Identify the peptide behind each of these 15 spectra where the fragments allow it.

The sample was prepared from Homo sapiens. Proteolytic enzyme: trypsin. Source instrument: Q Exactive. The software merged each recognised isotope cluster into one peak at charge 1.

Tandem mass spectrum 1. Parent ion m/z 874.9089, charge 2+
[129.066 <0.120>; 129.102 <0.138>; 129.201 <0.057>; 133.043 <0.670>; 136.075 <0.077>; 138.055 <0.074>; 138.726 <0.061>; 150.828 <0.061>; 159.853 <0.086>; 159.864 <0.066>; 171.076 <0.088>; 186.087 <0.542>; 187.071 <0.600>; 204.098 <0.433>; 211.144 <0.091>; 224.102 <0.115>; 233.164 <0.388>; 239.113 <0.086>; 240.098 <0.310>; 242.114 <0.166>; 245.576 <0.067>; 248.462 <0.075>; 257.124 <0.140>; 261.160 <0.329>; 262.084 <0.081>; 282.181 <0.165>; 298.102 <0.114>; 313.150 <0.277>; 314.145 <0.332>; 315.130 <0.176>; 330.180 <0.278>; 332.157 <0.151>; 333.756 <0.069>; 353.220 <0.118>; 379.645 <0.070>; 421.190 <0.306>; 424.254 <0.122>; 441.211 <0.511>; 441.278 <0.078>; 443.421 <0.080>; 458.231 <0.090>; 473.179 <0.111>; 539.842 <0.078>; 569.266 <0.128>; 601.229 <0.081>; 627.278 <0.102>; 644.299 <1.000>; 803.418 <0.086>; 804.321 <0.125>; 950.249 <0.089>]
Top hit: FLC(+57.02)TPLAAAC(+57.02)PSGAQQG
Confidence: 90%
Peptide ends: one end was not made by the enzyme
Identified fragments:
| m/z | ion |
|---|---|
| 204.098 | y2 |
| 332.157 | y3 |
| 644.299 | y7 |
| 261.160 | b2 |
| 421.190 | b3 |
| 803.418 | b7 |
| 186.087 | y2-H2O |
| 187.071 | y2-NH3 |
| 314.145 | y3-H2O |
| 315.130 | y3-NH3 |
| 627.278 | y7-NH3 |
| 233.164 | a2 |
| 224.102 | PSG-H2O internal |
| 242.114 | PSG internal |
| 257.124 | GAQ internal |
| 282.181 | PLA internal |
| 313.150 | PSGA internal |
| 353.220 | PLAA internal |
| 424.254 | PLAAA internal |
| 441.211 | PSGAQ internal |
| 569.266 | PSGAQQ internal |
| 133.043 | immonium C(cam) |

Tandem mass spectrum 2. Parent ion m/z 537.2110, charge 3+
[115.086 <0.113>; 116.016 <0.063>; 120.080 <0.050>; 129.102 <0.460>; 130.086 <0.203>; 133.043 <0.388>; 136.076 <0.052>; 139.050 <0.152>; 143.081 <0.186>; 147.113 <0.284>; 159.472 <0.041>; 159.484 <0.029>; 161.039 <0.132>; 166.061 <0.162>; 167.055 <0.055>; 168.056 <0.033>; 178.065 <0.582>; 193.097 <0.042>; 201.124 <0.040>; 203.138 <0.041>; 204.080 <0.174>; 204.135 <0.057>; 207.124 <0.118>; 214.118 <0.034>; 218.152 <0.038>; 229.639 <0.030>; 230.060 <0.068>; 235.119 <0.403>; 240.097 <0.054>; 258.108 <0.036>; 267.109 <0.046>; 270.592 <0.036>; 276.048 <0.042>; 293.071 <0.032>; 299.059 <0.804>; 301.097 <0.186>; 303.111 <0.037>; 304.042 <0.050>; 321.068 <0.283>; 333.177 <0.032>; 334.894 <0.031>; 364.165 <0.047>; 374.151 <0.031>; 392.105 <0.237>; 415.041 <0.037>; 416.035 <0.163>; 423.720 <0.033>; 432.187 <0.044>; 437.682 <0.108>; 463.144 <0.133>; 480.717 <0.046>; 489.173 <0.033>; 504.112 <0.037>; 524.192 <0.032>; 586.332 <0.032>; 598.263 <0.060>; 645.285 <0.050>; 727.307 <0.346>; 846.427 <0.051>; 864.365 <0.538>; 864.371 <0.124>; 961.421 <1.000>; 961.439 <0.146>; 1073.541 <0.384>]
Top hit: C(+57.02)C(+57.02)AAADPHE(+57.02)C(+57.02)YAK
Confidence: 50%
Identified fragments:
| m/z | ion |
|---|---|
| 147.113 | y1 |
| 218.152 | y2 |
| 727.307 | y5 |
| 864.365 | y6 |
| 961.421 | y7 |
| 645.285 | y11^2 |
| 321.068 | b2 |
| 392.105 | b3 |
| 463.144 | b4 |
| 129.102 | y1-H2O |
| 130.086 | y1-NH3 |
| 201.124 | y2-NH3 |
| 133.043 | a1 |
| 293.071 | a2 |
| 214.118 | AAA internal |
| 258.108 | AAD internal |
| 303.111 | C(+57.02)AA internal |
| 374.151 | C(+57.02)AAA internal |
| 136.076 | immonium Y |

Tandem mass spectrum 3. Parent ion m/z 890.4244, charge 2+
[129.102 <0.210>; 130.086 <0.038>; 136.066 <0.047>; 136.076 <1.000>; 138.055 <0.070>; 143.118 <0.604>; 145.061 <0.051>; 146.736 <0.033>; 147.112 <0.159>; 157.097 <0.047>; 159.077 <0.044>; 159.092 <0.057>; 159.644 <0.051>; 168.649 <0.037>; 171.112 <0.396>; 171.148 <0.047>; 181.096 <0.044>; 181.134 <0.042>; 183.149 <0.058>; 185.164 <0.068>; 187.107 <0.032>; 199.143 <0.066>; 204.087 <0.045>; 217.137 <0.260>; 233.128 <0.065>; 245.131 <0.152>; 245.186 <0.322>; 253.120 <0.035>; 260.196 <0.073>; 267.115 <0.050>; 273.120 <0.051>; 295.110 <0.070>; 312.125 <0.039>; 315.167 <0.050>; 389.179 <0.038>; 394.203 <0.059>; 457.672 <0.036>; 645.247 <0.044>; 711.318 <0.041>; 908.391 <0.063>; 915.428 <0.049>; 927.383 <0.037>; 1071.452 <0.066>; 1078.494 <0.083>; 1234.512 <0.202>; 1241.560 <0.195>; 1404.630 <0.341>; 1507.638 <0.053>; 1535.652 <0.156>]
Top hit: AVGSGATFSHYYYMIL
Confidence: 85%
Peptide ends: one end was not made by the enzyme
Identified fragments:
| m/z | ion |
|---|---|
| 245.186 | y2 |
| 171.112 | b2 |
| 315.167 | b4 |
| 915.428 | b10 |
| 1078.494 | b11 |
| 1241.560 | b12 |
| 1404.630 | b13 |
| 1535.652 | b14 |
| 143.118 | a2 |
| 129.102 | VG-CO internal |
| 145.061 | GS internal |
| 157.097 | VG internal |
| 217.137 | MI-CO internal |
| 245.131 | MI internal |
| 267.115 | YM-CO internal |
| 273.120 | GSGA internal |
| 295.110 | YM internal |
| 136.076 | immonium Y |

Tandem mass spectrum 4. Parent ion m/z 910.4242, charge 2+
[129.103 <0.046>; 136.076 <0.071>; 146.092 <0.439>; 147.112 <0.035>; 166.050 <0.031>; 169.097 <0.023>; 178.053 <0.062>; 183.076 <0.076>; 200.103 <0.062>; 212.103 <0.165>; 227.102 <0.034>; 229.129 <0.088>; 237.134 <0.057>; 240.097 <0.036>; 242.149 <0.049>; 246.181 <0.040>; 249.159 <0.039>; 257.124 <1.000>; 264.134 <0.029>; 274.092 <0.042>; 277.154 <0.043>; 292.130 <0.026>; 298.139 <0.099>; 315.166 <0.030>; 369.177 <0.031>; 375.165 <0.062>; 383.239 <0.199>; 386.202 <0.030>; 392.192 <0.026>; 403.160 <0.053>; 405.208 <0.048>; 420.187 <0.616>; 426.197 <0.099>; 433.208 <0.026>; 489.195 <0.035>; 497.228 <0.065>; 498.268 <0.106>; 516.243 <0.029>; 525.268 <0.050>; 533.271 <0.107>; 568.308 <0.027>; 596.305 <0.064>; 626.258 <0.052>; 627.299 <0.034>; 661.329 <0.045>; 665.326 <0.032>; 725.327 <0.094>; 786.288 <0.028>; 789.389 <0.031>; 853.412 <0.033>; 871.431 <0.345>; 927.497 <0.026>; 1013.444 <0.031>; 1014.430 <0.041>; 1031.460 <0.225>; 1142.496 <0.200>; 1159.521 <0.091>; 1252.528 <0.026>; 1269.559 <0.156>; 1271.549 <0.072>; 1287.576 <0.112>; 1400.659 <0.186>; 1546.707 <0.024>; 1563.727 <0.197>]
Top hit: not identified

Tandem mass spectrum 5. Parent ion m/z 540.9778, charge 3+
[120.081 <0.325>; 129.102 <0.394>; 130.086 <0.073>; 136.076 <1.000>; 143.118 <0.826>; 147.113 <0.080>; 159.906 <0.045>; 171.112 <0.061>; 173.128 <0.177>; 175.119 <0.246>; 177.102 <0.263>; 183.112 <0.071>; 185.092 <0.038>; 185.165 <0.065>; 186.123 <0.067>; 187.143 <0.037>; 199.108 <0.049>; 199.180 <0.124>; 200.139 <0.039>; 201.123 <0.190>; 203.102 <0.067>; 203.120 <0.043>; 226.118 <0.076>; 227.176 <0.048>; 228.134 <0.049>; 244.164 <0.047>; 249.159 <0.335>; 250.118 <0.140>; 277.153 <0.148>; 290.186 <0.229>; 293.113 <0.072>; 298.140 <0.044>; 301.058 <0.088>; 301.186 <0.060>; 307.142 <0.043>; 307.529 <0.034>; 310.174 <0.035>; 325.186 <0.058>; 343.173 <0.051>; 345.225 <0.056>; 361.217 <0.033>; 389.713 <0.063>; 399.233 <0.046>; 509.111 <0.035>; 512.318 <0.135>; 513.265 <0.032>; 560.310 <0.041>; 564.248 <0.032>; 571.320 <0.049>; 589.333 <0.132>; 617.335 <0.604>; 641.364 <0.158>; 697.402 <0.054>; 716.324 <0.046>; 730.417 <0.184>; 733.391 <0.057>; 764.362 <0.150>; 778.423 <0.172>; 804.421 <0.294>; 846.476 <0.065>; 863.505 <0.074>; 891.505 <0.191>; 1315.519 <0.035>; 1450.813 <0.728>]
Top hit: (+57.02)-LGERPPALLGSQGLR
Confidence: 75%
Identified fragments:
| m/z | ion |
|---|---|
| 175.119 | y1 |
| 345.225 | y3 |
| 560.310 | y5 |
| 617.335 | y6 |
| 730.417 | y7 |
| 697.402 | y13^2 |
| 1450.813 | y14 |
| 171.112 | b1 |
| 228.134 | b2 |
| 778.423 | b7 |
| 389.713 | b7^2 |
| 891.505 | b8 |
| 143.118 | a1 |
| 200.139 | a2 |
| 863.505 | a8 |
| 343.173 | GER internal |

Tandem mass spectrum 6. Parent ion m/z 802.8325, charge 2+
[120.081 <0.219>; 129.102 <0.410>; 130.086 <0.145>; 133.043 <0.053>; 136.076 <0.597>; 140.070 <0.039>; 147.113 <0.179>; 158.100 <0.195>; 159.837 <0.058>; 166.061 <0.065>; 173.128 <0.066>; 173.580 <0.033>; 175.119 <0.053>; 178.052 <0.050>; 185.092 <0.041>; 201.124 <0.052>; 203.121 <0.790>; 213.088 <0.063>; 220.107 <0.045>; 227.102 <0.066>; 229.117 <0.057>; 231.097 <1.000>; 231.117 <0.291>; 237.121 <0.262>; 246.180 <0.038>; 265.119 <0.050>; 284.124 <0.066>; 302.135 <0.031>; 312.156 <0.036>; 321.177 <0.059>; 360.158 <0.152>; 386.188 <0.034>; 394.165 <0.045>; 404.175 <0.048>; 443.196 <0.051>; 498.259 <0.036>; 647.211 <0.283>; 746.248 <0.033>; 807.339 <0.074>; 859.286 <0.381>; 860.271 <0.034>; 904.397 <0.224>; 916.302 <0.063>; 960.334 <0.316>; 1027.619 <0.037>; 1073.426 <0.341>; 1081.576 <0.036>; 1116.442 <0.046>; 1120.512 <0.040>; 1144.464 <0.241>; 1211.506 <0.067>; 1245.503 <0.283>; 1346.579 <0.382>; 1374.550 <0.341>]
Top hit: MVETALTPDAC(+57.02)YPD with a sodium ion in place of a proton (+21.982 Da); the site is not settled
Confidence: 90%
Identified fragments:
| m/z | ion |
|---|---|
| 231.097 | y2 |
| 394.165 | y3 |
| 859.286 | y7 |
| 960.334 | y8 |
| 1073.426 | y9 |
| 1144.464 | y10 |
| 1245.503 | y11 |
| 231.117 | b2 |
| 360.158 | b3 |
| 1211.506 | b11 |
| 1374.550 | b12 |
| 213.088 | y2-H2O |
| 443.196 | b4-H2O |
| 203.121 | a2 |
| 1346.579 | a12 |
| 201.124 | VE-CO internal |
| 229.117 | VE internal |
| 284.124 | ETA-H2O internal |
| 302.135 | ETA internal |
| 133.043 | immonium C(cam) |
| 136.076 | immonium Y |

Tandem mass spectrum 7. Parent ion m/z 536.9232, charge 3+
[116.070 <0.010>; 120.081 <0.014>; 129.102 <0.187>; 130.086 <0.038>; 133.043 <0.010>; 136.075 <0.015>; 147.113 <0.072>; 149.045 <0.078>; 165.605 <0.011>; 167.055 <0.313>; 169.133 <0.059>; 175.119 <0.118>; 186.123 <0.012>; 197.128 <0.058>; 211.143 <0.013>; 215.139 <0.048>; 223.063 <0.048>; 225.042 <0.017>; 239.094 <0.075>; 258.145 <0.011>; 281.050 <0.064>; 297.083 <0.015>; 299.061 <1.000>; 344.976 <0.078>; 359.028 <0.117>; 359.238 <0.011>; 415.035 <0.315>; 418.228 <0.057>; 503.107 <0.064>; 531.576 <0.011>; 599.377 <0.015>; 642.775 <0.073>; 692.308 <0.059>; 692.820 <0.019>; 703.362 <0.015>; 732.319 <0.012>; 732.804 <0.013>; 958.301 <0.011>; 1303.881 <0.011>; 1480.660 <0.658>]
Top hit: KPVEEYANC(+57.02)HLAR plus a sodium ion in place of a proton (+21.982 Da), site not determined
Confidence: 40%
Identified fragments:
| m/z | ion |
|---|---|
| 175.119 | y1 |
| 359.238 | y3 |
| 642.775 | y10^2 |
| 692.308 | y11^2 |
| 1480.660 | y12 |
| 732.319 | y12-NH3^2 |
| 133.043 | immonium C(cam) |
| 136.075 | immonium Y |

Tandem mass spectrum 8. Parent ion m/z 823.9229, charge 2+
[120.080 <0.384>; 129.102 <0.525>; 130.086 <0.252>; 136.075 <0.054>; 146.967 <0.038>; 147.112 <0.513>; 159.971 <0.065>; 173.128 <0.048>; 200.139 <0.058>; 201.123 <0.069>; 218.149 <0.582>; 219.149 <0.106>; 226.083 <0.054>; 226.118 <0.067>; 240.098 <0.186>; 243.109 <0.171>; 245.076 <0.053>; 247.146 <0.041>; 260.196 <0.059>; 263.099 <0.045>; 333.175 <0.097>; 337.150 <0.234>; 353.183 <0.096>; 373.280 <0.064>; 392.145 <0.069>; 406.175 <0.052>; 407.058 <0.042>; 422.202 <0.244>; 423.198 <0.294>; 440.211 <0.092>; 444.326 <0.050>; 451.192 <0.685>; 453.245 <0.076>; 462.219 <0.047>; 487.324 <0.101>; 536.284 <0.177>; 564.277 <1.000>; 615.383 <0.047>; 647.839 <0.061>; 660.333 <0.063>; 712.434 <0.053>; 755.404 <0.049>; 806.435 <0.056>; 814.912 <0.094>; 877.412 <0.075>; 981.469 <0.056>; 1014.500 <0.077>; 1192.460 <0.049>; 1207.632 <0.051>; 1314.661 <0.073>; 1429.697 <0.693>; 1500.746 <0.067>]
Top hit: (-18.01)-EQLSLLDRFTEDAK
Confidence: 70%
Identified fragments:
| m/z | ion |
|---|---|
| 147.112 | y1 |
| 218.149 | y2 |
| 333.175 | y3 |
| 462.219 | y4 |
| 981.469 | y8 |
| 1207.632 | y10 |
| 647.839 | y11^2 |
| 240.098 | b2 |
| 353.183 | b3 |
| 440.211 | b4 |
| 1314.661 | b11 |
| 1429.697 | b12 |
| 1500.746 | b13 |
| 129.102 | y1-H2O |
| 130.086 | y1-NH3 |
| 200.139 | y2-H2O |
| 201.123 | y2-NH3 |
| 422.202 | b4-H2O |
| 814.912 | prec-H2O^2 |
| 245.076 | ED internal |
| 120.080 | immonium F |

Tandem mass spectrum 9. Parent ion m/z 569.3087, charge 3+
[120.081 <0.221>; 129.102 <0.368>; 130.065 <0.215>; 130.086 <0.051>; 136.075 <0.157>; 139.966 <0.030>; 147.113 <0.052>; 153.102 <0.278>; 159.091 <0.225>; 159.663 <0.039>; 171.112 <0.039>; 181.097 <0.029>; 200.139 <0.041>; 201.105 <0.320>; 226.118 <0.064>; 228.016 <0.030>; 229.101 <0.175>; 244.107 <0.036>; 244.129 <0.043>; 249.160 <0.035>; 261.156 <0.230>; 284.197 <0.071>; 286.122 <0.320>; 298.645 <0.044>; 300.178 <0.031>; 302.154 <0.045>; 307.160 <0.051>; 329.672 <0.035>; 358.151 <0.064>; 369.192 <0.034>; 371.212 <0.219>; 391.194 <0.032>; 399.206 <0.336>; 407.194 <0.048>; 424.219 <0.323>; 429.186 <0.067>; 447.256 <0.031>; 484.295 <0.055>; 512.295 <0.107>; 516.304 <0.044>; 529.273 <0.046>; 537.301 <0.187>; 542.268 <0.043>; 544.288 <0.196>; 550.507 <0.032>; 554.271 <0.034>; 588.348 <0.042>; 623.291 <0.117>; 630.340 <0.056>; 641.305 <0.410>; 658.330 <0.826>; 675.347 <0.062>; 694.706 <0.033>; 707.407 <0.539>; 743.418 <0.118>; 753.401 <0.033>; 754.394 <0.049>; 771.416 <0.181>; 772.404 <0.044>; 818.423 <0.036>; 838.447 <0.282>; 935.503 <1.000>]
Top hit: no peptide assigned

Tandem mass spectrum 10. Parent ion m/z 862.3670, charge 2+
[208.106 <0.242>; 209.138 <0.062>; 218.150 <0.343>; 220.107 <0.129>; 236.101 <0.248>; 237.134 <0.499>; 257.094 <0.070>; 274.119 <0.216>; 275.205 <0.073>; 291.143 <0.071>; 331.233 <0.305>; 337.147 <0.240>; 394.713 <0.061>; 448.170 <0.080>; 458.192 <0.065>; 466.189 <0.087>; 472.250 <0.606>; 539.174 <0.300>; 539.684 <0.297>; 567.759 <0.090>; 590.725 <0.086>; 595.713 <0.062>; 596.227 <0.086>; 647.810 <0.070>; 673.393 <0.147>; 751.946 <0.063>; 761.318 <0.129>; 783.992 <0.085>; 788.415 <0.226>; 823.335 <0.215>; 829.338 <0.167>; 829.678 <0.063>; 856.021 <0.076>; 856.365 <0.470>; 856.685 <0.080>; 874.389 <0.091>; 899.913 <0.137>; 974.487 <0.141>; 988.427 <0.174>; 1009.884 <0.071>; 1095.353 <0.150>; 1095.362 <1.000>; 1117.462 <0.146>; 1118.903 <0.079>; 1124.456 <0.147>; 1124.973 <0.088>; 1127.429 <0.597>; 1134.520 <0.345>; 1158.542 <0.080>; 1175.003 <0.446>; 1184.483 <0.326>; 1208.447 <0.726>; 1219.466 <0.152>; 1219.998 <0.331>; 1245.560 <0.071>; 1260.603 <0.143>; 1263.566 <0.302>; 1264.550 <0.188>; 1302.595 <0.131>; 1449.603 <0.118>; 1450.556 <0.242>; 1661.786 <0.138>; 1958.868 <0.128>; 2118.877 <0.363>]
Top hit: not identified

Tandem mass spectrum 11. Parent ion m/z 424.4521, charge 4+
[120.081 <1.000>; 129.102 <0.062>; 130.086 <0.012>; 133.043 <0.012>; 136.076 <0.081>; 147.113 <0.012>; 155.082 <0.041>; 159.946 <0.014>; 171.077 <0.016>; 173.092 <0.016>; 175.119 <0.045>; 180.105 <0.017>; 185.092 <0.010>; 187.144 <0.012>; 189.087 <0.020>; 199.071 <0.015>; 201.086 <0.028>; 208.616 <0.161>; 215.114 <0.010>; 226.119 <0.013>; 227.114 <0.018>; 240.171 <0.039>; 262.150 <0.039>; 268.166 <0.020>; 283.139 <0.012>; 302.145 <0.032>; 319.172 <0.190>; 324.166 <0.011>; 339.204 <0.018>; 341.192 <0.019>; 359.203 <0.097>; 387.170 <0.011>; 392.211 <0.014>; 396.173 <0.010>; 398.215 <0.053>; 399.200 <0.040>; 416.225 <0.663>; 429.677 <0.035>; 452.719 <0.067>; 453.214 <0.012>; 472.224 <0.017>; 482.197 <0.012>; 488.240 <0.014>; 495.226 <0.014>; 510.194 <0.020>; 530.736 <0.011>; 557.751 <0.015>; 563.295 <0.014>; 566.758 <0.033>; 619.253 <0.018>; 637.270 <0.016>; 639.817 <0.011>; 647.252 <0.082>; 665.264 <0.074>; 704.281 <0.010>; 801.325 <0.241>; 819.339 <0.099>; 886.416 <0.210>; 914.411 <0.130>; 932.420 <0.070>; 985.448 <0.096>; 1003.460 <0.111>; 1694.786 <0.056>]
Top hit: not identified

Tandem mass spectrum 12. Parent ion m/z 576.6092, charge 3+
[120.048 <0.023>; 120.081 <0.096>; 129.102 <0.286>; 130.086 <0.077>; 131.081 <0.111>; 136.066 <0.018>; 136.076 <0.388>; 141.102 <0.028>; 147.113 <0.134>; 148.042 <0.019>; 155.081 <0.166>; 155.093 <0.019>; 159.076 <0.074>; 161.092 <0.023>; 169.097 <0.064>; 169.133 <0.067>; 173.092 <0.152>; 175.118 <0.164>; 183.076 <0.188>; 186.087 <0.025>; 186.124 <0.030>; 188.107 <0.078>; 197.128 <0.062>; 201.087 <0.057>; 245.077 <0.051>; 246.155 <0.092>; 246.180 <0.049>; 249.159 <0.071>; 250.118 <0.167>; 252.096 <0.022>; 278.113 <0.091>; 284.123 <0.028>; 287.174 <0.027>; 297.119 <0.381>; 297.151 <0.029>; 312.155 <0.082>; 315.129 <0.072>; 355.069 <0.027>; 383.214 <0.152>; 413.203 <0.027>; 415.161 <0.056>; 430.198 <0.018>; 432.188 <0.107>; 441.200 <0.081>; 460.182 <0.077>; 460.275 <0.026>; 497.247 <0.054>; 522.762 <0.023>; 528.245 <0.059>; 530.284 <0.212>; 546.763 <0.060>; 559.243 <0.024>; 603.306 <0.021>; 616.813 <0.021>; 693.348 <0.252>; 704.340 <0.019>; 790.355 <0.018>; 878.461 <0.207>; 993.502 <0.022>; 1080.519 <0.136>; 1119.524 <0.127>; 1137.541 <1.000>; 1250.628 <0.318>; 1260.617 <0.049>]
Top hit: EANYIGSDK(+57.02)YFHAR
Confidence: 75%
Identified fragments:
| m/z | ion |
|---|---|
| 175.118 | y1 |
| 246.155 | y2 |
| 383.214 | y3 |
| 530.284 | y4 |
| 693.348 | y5 |
| 878.461 | y6 |
| 497.247 | y7^2 |
| 1080.519 | y8 |
| 1137.541 | y9 |
| 1250.628 | y10 |
| 201.087 | b2 |
| 315.129 | b3 |
| 1119.524 | y9-H2O |
| 616.813 | y10-H2O^2 |
| 183.076 | b2-H2O |
| 297.119 | b3-H2O |
| 460.182 | b4-H2O |
| 173.092 | a2 |
| 186.087 | AN internal |
| 250.118 | NY-CO internal |
| 278.113 | NY internal |
| 120.081 | immonium F |
| 136.076 | immonium Y |

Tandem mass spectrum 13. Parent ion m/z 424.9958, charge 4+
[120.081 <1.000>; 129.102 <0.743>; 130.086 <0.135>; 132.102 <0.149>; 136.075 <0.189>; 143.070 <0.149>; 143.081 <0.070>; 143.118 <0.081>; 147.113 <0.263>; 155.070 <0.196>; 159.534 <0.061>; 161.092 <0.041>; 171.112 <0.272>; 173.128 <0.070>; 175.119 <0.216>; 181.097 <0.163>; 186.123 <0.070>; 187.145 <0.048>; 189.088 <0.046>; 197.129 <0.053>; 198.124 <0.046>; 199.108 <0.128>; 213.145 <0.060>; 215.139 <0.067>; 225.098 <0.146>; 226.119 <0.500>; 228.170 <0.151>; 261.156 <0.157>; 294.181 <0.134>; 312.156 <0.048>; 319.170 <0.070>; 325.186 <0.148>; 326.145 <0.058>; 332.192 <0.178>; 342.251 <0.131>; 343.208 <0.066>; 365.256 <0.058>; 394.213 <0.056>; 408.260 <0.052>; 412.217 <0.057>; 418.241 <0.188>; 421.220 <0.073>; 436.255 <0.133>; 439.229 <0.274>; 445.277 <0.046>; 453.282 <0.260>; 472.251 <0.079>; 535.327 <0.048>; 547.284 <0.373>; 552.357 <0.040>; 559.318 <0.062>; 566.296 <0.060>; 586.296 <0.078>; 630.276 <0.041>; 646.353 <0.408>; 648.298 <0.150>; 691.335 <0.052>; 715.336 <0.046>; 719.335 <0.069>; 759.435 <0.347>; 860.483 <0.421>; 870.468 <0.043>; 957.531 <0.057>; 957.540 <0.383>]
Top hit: none found

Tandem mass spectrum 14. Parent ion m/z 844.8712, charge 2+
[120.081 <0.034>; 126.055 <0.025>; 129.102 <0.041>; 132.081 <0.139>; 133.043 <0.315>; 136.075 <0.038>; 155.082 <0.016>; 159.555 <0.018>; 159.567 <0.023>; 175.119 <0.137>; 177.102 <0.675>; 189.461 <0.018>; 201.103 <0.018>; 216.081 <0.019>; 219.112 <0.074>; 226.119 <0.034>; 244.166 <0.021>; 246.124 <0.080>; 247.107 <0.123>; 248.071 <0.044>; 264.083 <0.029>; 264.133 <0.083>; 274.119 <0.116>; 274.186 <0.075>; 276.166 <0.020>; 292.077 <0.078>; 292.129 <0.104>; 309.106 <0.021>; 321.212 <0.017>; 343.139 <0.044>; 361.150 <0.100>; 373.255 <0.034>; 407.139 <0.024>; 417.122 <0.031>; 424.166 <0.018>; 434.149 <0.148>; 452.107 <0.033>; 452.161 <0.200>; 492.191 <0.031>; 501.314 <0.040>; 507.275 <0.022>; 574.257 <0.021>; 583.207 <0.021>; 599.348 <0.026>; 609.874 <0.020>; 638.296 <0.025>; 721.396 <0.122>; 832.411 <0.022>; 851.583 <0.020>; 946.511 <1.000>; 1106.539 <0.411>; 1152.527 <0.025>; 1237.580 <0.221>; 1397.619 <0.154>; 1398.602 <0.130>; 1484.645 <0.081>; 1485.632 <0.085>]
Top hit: (+57.02)-FSC(+57.02)MC(+57.02)PQGYQVVR
Confidence: 85%
Identified fragments:
| m/z | ion |
|---|---|
| 175.119 | y1 |
| 274.186 | y2 |
| 373.255 | y3 |
| 501.314 | y4 |
| 721.396 | y6 |
| 946.511 | y8 |
| 1106.539 | y9 |
| 1237.580 | y10 |
| 1397.619 | y11 |
| 1484.645 | y12 |
| 292.129 | b2 |
| 452.161 | b3 |
| 583.207 | b4 |
| 274.119 | b2-H2O |
| 434.149 | b3-H2O |
| 177.102 | a1 |
| 264.133 | a2 |
| 424.166 | a3 |
| 226.119 | PQ internal |
| 248.071 | SC(+57.02) internal |
| 264.083 | C(+57.02)M-CO internal |
| 292.077 | C(+57.02)M internal |
| 452.107 | C(+57.02)MC(+57.02) internal |
| 120.081 | immonium F |
| 133.043 | immonium C(cam) |
| 136.075 | immonium Y |

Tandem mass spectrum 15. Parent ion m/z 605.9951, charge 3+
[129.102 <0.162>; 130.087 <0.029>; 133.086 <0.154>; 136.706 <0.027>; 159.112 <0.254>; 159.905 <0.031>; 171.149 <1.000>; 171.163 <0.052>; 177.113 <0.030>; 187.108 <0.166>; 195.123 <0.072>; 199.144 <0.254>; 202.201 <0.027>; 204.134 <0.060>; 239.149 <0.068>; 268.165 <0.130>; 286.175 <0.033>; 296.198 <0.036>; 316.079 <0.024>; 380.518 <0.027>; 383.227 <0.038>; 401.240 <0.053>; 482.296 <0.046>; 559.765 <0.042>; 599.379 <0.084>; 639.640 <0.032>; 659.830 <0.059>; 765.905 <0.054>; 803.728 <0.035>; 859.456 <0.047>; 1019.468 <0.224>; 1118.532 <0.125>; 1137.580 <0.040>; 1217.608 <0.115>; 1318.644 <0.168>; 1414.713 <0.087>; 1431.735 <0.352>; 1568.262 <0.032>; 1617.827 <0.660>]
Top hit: VVSVLTVVHQDWLNGK plus a sodium ion in place of a proton (+21.982 Da), site not determined
Confidence: 90%
Identified fragments:
| m/z | ion |
|---|---|
| 204.134 | y2 |
| 1019.468 | y8 |
| 1118.532 | y9 |
| 559.765 | y9^2 |
| 1217.608 | y10 |
| 1318.644 | y11 |
| 659.830 | y11^2 |
| 1431.735 | y12 |
| 765.905 | y13^2 |
| 1617.827 | y14 |
| 199.144 | b2 |
| 286.175 | b3 |
| 599.379 | b6 |
| 129.102 | y1-H2O |
| 130.087 | y1-NH3 |
| 187.108 | y2-NH3 |
| 1414.713 | y12-NH3 |
| 268.165 | b3-H2O |
| 171.149 | a2 |
| 401.240 | SVLT internal |